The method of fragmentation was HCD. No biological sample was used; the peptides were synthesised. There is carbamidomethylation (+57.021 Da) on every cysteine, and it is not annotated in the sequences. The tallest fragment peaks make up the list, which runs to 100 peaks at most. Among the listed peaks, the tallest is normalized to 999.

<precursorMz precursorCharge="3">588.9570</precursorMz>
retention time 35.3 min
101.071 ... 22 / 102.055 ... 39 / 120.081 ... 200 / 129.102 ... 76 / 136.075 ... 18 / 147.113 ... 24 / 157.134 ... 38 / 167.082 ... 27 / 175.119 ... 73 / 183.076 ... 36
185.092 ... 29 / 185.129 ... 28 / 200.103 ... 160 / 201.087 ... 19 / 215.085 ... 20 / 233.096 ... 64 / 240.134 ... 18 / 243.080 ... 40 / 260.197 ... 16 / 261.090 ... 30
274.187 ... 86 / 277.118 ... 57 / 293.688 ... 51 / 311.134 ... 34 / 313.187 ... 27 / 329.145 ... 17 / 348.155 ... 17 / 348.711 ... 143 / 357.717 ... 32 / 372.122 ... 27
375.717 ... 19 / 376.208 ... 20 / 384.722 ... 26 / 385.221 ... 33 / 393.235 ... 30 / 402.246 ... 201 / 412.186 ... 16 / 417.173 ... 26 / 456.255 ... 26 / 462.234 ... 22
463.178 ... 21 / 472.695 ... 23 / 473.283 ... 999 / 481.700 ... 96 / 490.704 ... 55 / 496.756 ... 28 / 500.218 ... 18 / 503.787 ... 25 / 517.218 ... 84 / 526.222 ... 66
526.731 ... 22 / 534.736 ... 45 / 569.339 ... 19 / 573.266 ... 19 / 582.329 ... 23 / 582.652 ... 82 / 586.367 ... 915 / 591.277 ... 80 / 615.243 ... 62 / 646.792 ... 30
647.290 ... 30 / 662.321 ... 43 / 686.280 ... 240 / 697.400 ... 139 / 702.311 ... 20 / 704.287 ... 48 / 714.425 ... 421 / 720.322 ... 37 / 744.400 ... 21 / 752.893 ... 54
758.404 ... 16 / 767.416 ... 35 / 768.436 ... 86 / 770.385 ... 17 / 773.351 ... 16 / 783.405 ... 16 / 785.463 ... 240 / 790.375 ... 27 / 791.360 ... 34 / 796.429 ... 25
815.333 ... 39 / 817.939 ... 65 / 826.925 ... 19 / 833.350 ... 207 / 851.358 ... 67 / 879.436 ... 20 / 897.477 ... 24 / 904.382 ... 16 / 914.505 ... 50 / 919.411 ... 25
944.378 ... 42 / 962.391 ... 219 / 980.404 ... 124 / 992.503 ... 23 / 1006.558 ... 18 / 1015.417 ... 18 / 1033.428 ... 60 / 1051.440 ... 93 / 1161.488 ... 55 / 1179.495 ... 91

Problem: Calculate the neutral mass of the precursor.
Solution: By the relation M = (m/z − 1.00728) × 3, M is 1763.849 Da.

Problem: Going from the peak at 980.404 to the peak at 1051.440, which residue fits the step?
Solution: With a residue mass of 71.037, alanine (A) matches the gap of 71.036.

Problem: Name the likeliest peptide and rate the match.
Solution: EMEKDAFEAQLAQVR, probability 0.99

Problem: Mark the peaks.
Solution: 101.071 (imm. Q), 102.055 (a1+), 120.081 (imm. F), 157.134 (internal-LA-CO), 175.119 (y1+), 183.076 (internal-EA-H2O), 185.129 (internal-LA), 200.103 (internal-AQ), 201.087 (internal-EA), 233.096 (a2+), 243.080 (b2-H2O+), 261.090 (b2+), 274.187 (y2+), 277.118 (internal-FE), 293.688 (y5++), 311.134 (internal-EAQ-H2O), 313.187 (internal-AQL), 329.145 (internal-EAQ), 348.155 (internal-AFE), 357.717 (y6++), 372.122 (b3-H2O+), 384.722 (y7-NH3++), 385.221 (y3-NH3+), 393.235 (y7++), 402.246 (y3+), 456.255 (y4-NH3+), 462.234 (internal-KDAF), 473.283 (y4+), 481.700 (b8-H2O++), 490.704 (b8++), 500.218 (b4-H2O+), 517.218 (b9-H2O++), 526.222 (b9++), 569.339 (y5-NH3+), 586.367 (y5+), 615.243 (b5-H2O+), 646.792 (b11++), 647.290 (b11++ iso1), 686.280 (b6-H2O+), 697.400 (y6-NH3+), 704.287 (b6+), 714.425 (y6+), 752.893 (y13++), 768.436 (y7-NH3+), 785.463 (y7+), 833.350 (b7-H2O+), 851.358 (b7+), 897.477 (y8-NH3+), 914.505 (y8+), 962.391 (b8-H2O+), 980.404 (b8+), 1033.428 (b9-H2O+), 1051.440 (b9+), 1161.488 (b10-H2O+), 1179.495 (b10+)